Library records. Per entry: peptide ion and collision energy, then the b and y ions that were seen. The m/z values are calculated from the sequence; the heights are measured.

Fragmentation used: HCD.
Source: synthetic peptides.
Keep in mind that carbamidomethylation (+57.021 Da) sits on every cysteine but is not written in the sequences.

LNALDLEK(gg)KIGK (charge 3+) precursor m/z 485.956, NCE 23
147.113[1] "y1"
204.134[4] "y2"
228.134[21] "b2"
299.171[6] "b3"
317.218[2] "y3"
344.229[2] "y5²⁺"
408.751[1] "y6²⁺"
465.293[8] "y7²⁺"
522.806[23] "y8²⁺"
527.282[1] "b5"
570.325[2] "b9²⁺"
579.348[22] "y9²⁺"
614.867[100] "y10²⁺"
655.377[1] "b11²⁺"
671.888[94] "y11²⁺"
687.451[1] "y5"
816.494[1] "y6"
1044.605[1] "y8"

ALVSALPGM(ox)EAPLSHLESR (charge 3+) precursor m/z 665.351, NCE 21
175.119[2] "y1"
185.128[19] "b2"
262.151[1] "y2"
284.197[10] "b3"
371.229[6] "b4"
442.266[8] "b5"
504.278[1] "y4"
555.350[10] "b6"
671.825[2] "y12²⁺"
720.351[100] "y13²⁺"
728.369[2] "y6"
776.893[23] "y14²⁺"
802.429[2] "b16²⁺"
812.412[14] "y15²⁺"
855.928[49] "y16²⁺"
905.462[26] "y17²⁺"
938.505[3] "y8"

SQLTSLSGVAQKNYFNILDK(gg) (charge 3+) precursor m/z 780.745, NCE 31
216.098[100] "b2"
261.156[36] "y1"
329.182[16] "b3"
376.183[52] "y2"
430.230[5] "b4"
489.267[31] "y3"
517.262[1] "b5"
602.351[7] "y4"
630.346[1] "b6"
716.394[7] "y5"
717.378[3] "b7"
734.383[2] "y11²⁺"
739.386[1] "b14²⁺"
812.428[3] "y13²⁺"
812.920[2] "b15²⁺"
855.944[6] "y14²⁺"
863.462[5] "y6"
912.486[3] "y15²⁺"
956.002[6] "y16²⁺"
1006.526[16] "y17²⁺"
1026.526[3] "y7"
1063.068[10] "y18²⁺"
1140.568[2] "y8"
1268.663[2] "y9"
1396.722[2] "y10"
1467.759[3] "y11"

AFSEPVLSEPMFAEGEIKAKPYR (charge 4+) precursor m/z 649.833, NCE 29
175.119[3] "y1"
219.113[24] "b2"
306.145[6] "b3"
421.235[1] "y11³⁺"
435.187[3] "b4"
435.235[11] "y3"
438.277[4] "y7²⁺"
470.258[1] "y12³⁺"
531.309[9] "y9²⁺"
532.240[2] "b5"
546.289[48] "y14³⁺"
563.330[6] "y4"
595.830[14] "y10²⁺"
631.349[31] "y11²⁺"
634.367[8] "y5"
704.883[51] "y12²⁺"
721.382[31] "y19³⁺"
744.393[4] "b7"
762.462[5] "y6"
770.403[17] "y13²⁺"
818.929[100] "y14²⁺"
831.425[2] "b8"
842.430[2] "y22³⁺"
875.546[2] "y7"
883.451[12] "y15²⁺"
926.967[34] "y16²⁺"
960.467[4] "b9"
983.509[28] "y17²⁺"
1033.043[4] "y18²⁺"
1061.610[4] "y9"
1081.569[4] "y19²⁺"
1190.653[4] "y10"
1261.690[2] "y11"
1408.758[1] "y12"

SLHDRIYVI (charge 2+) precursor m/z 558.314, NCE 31
132.102[71] "y1"
201.123[24] "b2"
231.170[26] "y2"
305.159[28] "b5²⁺"
338.182[15] "b3"
361.701[48] "b6²⁺"
443.233[100] "b7²⁺"
458.256[69] "y7²⁺"
492.767[25] "b8²⁺"
609.310[15] "b5"
722.394[52] "b6"
778.446[52] "y6"
885.458[82] "b7"
915.505[91] "y7"
984.526[40] "b8"

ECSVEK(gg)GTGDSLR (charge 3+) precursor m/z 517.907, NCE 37
175.119[21] "y1"
288.203[5] "y2"
290.081[8] "b2"
375.235[50] "y3"
377.113[4] "b3"
474.249[7] "y8²⁺"
476.181[2] "b4"
490.262[15] "y4"
538.770[1] "y9²⁺"
547.283[61] "y5"
648.331[33] "y6"
705.353[100] "y7"
947.490[10] "y8"
1076.533[8] "y9"

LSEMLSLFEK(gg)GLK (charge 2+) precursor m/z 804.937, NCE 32
147.113[19] "y1"
201.123[19] "b2"
317.218[11] "y3"
330.166[19] "b3"
461.206[18] "b4"
559.356[12] "y4"
688.399[11] "y5"
748.395[11] "y12²⁺"
835.467[35] "y6"
948.551[36] "y7"
1035.583[100] "y8"
1148.667[42] "y9"
1408.750[13] "y11"

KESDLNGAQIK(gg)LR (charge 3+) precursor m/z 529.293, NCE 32
175.119[22] "y1"
287.148[5] "b5²⁺"
288.203[32] "y2"
322.216[7] "y4²⁺"
344.169[8] "b6²⁺"
372.680[14] "b7²⁺"
408.198[3] "b8²⁺"
460.204[21] "b4"
530.341[86] "y3"
573.288[28] "b5"
643.425[100] "y4"
687.331[7] "b6"
744.352[49] "b7"
771.484[94] "y5"
815.389[26] "b8"
842.521[10] "y6"
899.542[14] "y7"
943.448[15] "b9"

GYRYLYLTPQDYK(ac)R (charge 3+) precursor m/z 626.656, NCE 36
175.119[14] "y1"
221.092[2] "b2"
345.224[6] "y2"
377.193[10] "b3"
424.717[36] "y6²⁺"
475.241[2] "y7²⁺"
508.288[35] "y3"
515.771[2] "b8²⁺"
540.257[6] "b4"
623.315[38] "y4"
653.341[18] "b5"
751.373[41] "y5"
816.404[42] "b6"
848.426[100] "y6"
929.488[19] "b7"
949.474[9] "y7"
1030.536[10] "b8"

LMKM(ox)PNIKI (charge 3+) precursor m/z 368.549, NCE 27
132.102[10] "y1"
245.132[5] "b2"
260.197[23] "y2"
260.635[2] "b4²⁺"
292.692[2] "y5²⁺"
366.210[1] "y6²⁺"
373.227[3] "b3"
373.281[6] "y3"
430.257[63] "y7²⁺"
486.772[5] "b8²⁺"
487.324[3] "y4"
495.777[100] "y8²⁺"
520.262[4] "b4"
584.377[47] "y5"
731.412[34] "y6"
859.507[7] "y7"

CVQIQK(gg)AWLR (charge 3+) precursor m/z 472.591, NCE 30
175.119[28] "y1"
260.106[29] "b2"
288.203[31] "y2"
388.165[60] "b3"
394.232[16] "y5²⁺"
436.226[2] "b6²⁺"
458.262[5] "y6²⁺"
474.282[82] "y3"
501.249[21] "b4"
514.804[5] "y7²⁺"
545.319[100] "y4"
578.833[2] "y8²⁺"
628.367[2] "y9²⁺"
629.308[10] "b5"
787.457[37] "y5"
915.516[15] "y6"
1028.600[3] "y7"

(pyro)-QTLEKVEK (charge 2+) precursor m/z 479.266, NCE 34
147.113[100] "y1"
213.087[13] "b2"
252.163[1] "y4²⁺"
276.155[55] "y2"
316.684[4] "y5²⁺"
326.171[16] "b3"
373.226[35] "y6²⁺"
375.224[55] "y3"
423.750[8] "y7²⁺"
455.214[14] "b4"
503.319[55] "y4"
583.309[6] "b5"
632.361[47] "y5"
682.377[27] "b6"
745.445[14] "y6"
811.420[14] "b7"